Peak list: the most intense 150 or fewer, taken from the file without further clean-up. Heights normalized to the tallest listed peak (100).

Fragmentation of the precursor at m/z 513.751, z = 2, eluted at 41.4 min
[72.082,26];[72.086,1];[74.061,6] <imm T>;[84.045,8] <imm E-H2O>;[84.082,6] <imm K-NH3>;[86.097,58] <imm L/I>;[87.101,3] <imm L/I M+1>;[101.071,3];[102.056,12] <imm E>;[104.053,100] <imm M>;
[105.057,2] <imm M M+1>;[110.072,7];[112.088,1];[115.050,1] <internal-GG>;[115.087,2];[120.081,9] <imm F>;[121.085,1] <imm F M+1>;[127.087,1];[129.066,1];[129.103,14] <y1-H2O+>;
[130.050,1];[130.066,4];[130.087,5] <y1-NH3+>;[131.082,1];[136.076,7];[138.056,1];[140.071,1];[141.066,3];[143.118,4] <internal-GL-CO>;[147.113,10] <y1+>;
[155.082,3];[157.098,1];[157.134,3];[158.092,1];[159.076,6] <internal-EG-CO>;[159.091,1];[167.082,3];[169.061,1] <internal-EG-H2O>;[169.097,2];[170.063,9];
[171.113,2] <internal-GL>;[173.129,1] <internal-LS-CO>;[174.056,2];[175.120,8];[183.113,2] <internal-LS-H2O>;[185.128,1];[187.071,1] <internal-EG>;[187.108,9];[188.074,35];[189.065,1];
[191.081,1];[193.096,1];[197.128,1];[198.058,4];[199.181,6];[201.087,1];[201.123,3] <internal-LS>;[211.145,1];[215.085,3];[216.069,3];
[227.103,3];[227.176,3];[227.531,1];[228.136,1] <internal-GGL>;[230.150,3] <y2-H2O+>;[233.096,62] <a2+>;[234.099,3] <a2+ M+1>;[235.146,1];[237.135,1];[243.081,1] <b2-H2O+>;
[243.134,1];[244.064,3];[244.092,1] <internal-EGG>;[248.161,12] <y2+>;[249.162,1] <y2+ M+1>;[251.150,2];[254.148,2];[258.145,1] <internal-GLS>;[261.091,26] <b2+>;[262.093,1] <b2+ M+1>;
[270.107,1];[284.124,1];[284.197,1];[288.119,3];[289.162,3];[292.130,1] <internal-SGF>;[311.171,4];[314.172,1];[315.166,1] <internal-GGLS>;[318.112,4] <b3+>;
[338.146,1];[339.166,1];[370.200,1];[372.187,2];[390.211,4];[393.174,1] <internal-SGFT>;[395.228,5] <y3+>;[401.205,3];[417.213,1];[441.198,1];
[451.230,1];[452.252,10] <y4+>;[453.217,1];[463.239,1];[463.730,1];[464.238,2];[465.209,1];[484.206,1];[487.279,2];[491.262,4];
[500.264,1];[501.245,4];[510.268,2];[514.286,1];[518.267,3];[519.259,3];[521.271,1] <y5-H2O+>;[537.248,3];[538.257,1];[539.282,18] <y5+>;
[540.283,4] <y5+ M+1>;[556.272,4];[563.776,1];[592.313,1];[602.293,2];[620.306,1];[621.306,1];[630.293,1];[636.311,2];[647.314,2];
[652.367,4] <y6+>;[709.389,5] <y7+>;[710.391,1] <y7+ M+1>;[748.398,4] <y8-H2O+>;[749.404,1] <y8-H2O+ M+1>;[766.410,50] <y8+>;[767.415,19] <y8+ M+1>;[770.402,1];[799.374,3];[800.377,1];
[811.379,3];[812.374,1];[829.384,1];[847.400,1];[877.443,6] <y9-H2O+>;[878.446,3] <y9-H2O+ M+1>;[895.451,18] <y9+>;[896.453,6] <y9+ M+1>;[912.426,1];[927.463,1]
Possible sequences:
1. MEGGLSGFTK [99%]
Molecular formula: C44H71N11O15S
Theoretical neutral mass: 1025.4852 Da
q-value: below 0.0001
Protein: 1-deoxy-D-xylulose-5-phosphate synthase (dxs, A1AZ20)
Organism: Paracoccus denitrificans

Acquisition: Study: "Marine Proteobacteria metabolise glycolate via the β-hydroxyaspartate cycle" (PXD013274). The biological source of the sample is Paracoccus denitrificans PD1222. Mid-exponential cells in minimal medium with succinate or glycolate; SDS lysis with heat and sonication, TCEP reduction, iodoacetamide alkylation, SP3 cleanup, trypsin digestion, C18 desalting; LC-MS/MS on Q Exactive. Experimental condition: strain: PD1222; material: cells; time: mid-exponential phase; extract: SDS lysate, tryptic peptides (SP3). Enzyme: trypsin. Instrument of acquisition: Q Exactive.